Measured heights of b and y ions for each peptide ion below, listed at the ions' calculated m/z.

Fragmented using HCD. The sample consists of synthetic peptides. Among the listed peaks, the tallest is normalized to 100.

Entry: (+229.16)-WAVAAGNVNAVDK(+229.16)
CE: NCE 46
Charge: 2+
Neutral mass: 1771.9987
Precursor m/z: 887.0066
mz | Rel. Int. | label
376.276 | 72 | y1
416.250 | 95 | b1
487.287 | 100 | b2
491.303 | 17 | y2
586.355 | 47 | b3
590.371 | 8 | y3
657.392 | 28 | b4
661.408 | 6 | y4
728.429 | 9 | b5
775.451 | 4 | y5
785.451 | 7 | b6
874.520 | 1 | y6
899.494 | 8 | b7
998.562 | 1 | b8
1112.605 | 1 | b9

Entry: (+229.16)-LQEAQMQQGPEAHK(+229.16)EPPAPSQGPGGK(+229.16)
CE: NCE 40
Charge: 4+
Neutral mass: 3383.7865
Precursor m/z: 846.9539
mz | Rel. Int. | label
294.189 | 28 | y4 2+
322.700 | 5 | y5 2+
343.254 | 24 | b1
376.276 | 20 | y1
386.729 | 1 | y6 2+
430.245 | 3 | y7 2+
433.297 | 30 | y2
471.313 | 30 | b2
478.772 | 8 | y8 2+
490.319 | 57 | y3
562.817 | 1 | y10 2+
587.371 | 82 | y4
600.355 | 65 | b3
611.343 | 18 | y11 2+
644.393 | 95 | y5
671.393 | 56 | b4
679.031 | 3 | b14 3+
722.046 | 5 | b15 3+
772.451 | 14 | y6
799.451 | 100 | b5
810.426 | 2 | b18 3+
839.414 | 5 | b13 2+
854.493 | 2 | y13 2+
859.484 | 18 | y7
930.492 | 34 | b6
956.536 | 38 | y8
958.541 | 5 | y15 2+
1018.043 | 7 | b14 2+
1027.573 | 7 | y9
1058.550 | 24 | b7
1071.589 | 2 | y17 2+
1082.565 | 9 | b15 2+
1100.100 | 1 | y18 2+
1124.626 | 7 | y10
1131.091 | 2 | b16 2+
1186.609 | 15 | b8
1221.679 | 15 | y11
1243.630 | 10 | b9
1469.726 | 3 | b11
1540.763 | 3 | b12
1677.822 | 2 | b13

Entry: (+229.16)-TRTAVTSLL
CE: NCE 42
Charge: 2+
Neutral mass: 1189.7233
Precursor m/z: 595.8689
mz | Rel. Int. | label
132.102 | 28 | y1
245.186 | 29 | y2
330.206 | 27 | b4 2+
331.218 | 6 | b1
332.218 | 1 | y3
379.740 | 21 | b5 2+
430.264 | 51 | b6 2+
430.764 | 16 | y8 2+
433.266 | 2 | y4
473.780 | 100 | b7 2+
487.319 | 6 | b2
530.322 | 18 | b8 2+
588.367 | 4 | b3
659.404 | 12 | b4
758.472 | 12 | b5
859.520 | 12 | b6
860.520 | 5 | y8
946.552 | 27 | b7
1059.636 | 2 | b8

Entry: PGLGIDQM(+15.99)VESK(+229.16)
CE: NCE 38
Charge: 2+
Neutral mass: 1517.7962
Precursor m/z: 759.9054
mz | Rel. Int. | label
155.081 | 79 | b2
268.166 | 36 | b3
325.187 | 88 | b4
376.276 | 62 | y1
438.271 | 26 | b5
463.308 | 90 | y2
553.298 | 39 | b6
592.350 | 100 | y3
681.357 | 5 | b7
691.419 | 77 | y4
828.392 | 2 | b8
838.454 | 14 | y5
966.513 | 8 | y6
1081.540 | 14 | y7
1251.645 | 3 | y9
1364.729 | 3 | y10

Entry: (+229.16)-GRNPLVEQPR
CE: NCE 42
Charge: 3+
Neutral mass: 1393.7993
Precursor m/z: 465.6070
mz | Rel. Int. | label
175.119 | 46 | y1
222.150 | 100 | b2 2+
272.172 | 46 | y2
279.172 | 40 | b3 2+
287.192 | 12 | b1
327.698 | 16 | b4 2+
384.240 | 61 | b5 2+
400.230 | 46 | y3
433.774 | 51 | b6 2+
443.293 | 11 | b2
498.295 | 72 | b7 2+
529.273 | 60 | y4
557.336 | 4 | b3
562.325 | 23 | b8 2+
610.851 | 7 | b9 2+
628.341 | 95 | y5
741.425 | 21 | y6
767.473 | 5 | b5
838.478 | 46 | y7
866.541 | 4 | b6
952.521 | 9 | y8
995.584 | 5 | b7

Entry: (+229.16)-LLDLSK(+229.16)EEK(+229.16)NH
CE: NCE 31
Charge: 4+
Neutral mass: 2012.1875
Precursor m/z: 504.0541
mz | Rel. Int. | label
156.077 | 30 | y1
270.120 | 6 | y2
314.192 | 5 | y3 2+
343.254 | 3 | b1
378.714 | 5 | y4 2+
443.235 | 4 | y5 2+
443.922 | 2 | y7 3+
456.338 | 3 | b2
481.617 | 38 | y8 3+
557.654 | 4 | y10 3+
564.873 | 10 | b6 2+
571.365 | 35 | b3
582.032 | 34 | b9 3+
620.047 | 100 | b10 3+
621.864 | 3 | y6 2+
627.378 | 3 | y3
629.395 | 12 | b7 2+
665.380 | 5 | y7 2+
684.449 | 3 | b4
693.916 | 8 | b8 2+
885.463 | 2 | y5

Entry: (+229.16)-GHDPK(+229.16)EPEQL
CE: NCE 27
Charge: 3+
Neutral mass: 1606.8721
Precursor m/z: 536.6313
mz | Rel. Int. | label
132.102 | 2 | y1
212.629 | 1 | b2 2+
260.160 | 10 | y2
270.142 | 6 | b3 2+
389.203 | 1 | y3
424.251 | 5 | b2
486.256 | 24 | y4
497.298 | 20 | b5 2+
535.308 | 10 | y7 2+
539.278 | 15 | b3
561.819 | 100 | b6 2+
592.822 | 2 | y8 2+
610.345 | 2 | b7 2+
615.298 | 2 | y5
661.351 | 1 | y9 2+
674.867 | 32 | b8 2+
738.896 | 5 | b9 2+

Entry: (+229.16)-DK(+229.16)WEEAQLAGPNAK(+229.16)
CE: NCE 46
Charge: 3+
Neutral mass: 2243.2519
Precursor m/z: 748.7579
mz | Rel. Int. | label
345.197 | 56 | b1
351.731 | 17 | b2 2+
376.276 | 74 | y1
444.771 | 20 | b3 2+
447.313 | 63 | y2
509.292 | 72 | b4 2+
561.356 | 41 | y3
573.813 | 100 | b5 2+
609.332 | 36 | b6 2+
658.409 | 32 | y4
673.361 | 32 | b7 2+
702.455 | 22 | b2
715.430 | 44 | y5
786.467 | 19 | y6
888.534 | 11 | b3
1017.577 | 24 | b4
1146.620 | 30 | b5
1217.657 | 11 | b6
1345.715 | 7 | b7

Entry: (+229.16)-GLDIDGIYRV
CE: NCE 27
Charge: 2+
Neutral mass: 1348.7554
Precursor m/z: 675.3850
mz | Rel. Int. | label
274.187 | 2 | y2
287.192 | 2 | b1
400.276 | 6 | b2
515.303 | 51 | b3
607.356 | 100 | y5
616.845 | 22 | b9 2+
628.387 | 3 | b4
722.383 | 3 | y6
743.414 | 84 | b5
800.435 | 8 | b6
835.467 | 32 | y7
913.519 | 11 | b7
950.494 | 3 | y8
1076.583 | 3 | b8

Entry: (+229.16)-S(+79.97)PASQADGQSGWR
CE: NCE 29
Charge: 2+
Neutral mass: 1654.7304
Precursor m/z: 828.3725
mz | Rel. Int. | label
175.119 | 15 | y1
361.198 | 3 | y2
397.169 | 100 | b1
418.220 | 3 | y3
505.252 | 4 | y4
565.258 | 10 | b3
630.292 | 3 | y12 2+
690.332 | 83 | y6
805.359 | 8 | y7
851.386 | 4 | b6
876.396 | 10 | y8
966.413 | 20 | b7
1004.454 | 6 | y9
1023.435 | 2 | b8
1091.486 | 13 | y10
1162.524 | 4 | y11
1259.576 | 88 | y12